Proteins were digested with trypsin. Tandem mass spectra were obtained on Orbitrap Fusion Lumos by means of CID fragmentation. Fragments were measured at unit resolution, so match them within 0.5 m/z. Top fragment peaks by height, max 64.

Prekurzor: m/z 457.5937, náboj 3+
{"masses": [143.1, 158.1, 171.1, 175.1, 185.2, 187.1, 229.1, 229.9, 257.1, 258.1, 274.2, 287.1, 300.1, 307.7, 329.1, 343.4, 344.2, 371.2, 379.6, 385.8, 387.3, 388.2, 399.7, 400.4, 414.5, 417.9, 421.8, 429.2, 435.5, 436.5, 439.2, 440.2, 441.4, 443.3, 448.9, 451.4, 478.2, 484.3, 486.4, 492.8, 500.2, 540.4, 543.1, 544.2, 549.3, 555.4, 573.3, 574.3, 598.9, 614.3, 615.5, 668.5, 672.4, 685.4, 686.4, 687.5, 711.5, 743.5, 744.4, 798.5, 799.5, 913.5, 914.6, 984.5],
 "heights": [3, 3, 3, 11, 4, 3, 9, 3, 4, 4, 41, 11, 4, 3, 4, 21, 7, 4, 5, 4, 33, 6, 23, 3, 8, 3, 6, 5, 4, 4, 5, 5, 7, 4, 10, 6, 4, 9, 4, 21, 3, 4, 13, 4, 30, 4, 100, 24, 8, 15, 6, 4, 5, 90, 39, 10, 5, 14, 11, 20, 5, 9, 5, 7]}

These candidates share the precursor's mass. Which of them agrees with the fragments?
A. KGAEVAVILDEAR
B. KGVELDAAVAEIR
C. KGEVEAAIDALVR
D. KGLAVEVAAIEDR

C, that is, KGEVEAAIDALVR. The counts of b and y ions that match are 7 for A, 6 for B, 21 for C and 6 for D.

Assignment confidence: 99%
Fragment ions: y_1 = 175.1, y_2 = 274.2, a_3 or y_5++ = 287.1, b_6++ = 307.7, b_7++ = 343.4, y_3 = 387.3, y_3 isotope = 388.2, b_8++ = 399.7, b_10++ = 492.8, b_11++ = 549.3, y_5-H2O = 555.4, y_5 = 573.3, y_5 isotope = 574.3, b_12++ = 598.9, b_6 = 614.3, b_6 isotope = 615.5, b_7 = 685.4, b_8 = 798.5, b_8 isotope = 799.5, b_9 = 913.5, b_9 isotope = 914.6, b_10 = 984.5